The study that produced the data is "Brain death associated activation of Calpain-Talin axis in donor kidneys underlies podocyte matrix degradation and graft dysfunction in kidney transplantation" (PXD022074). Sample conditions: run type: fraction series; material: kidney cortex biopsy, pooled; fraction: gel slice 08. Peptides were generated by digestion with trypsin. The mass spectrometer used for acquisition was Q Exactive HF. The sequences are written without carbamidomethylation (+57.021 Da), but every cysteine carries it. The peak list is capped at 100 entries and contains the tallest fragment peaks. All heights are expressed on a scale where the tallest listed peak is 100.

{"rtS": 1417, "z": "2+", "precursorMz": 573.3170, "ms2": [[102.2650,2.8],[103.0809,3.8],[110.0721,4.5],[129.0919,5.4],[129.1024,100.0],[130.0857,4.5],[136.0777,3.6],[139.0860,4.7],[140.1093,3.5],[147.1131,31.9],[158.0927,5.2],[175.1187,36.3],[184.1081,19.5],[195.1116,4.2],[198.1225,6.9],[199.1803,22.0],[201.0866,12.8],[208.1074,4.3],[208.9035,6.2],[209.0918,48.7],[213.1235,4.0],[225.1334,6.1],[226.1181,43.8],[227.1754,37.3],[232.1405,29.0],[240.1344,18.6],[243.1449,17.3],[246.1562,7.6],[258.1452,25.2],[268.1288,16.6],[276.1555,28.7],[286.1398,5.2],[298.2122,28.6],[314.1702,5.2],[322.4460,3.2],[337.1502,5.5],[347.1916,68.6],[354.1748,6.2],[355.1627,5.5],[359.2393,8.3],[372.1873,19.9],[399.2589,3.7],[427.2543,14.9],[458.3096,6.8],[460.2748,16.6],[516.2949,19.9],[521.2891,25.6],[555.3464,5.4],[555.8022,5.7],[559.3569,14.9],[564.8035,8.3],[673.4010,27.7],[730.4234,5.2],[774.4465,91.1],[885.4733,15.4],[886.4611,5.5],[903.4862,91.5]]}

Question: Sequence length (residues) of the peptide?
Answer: The peptide has 10 residues.

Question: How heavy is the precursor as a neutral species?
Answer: Neutral mass = 2 × (m/z − 1.00728) = 1144.619 Da.

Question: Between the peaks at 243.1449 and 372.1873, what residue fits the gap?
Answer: A residue mass of 129.0426, that of glutamate (E), matches the observed gap of 129.0424.

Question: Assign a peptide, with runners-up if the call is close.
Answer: NKETNTVLAR
ID confidence: 99%

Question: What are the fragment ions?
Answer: [(903.4862, "y(8)"), (774.4465, "y(7)"), (226.1181, "b(2)-NH3"), (175.1187, "y(1)"), (673.4010, "y(6)"), (258.1452, "internal KE"), (516.2949, "y(9)++"), (372.1873, "b(3)"), (240.1344, "internal KE-H2O"), (243.1449, "b(2)"), (885.4733, "y(8)-H2O"), (559.3569, "y(5)"), (564.8035, "precursor-NH3++"), (359.2393, "y(3)"), (246.1562, "y(2)"), (458.3096, "y(4)"), (354.1748, "b(3)-H2O"), (225.1334, "b(2)-H2O"), (355.1627, "b(3)-NH3"), (886.4611, "y(8)-NH3"), (158.0927, "y(1)-NH3")]

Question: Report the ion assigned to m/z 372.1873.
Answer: For m/z 372.1873, the assignment is b(3): the first 3 residues (NKE), charge 1+.

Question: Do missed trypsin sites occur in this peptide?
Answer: It contains 1, located after K2.

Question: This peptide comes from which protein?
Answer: RalBP1-associated Eps domain-containing protein 1 (REPS1, Q96D71), residues 755 to 764.

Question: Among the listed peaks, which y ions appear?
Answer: y1, y2, y3, y4, y5, y6, y7, y8 and y9.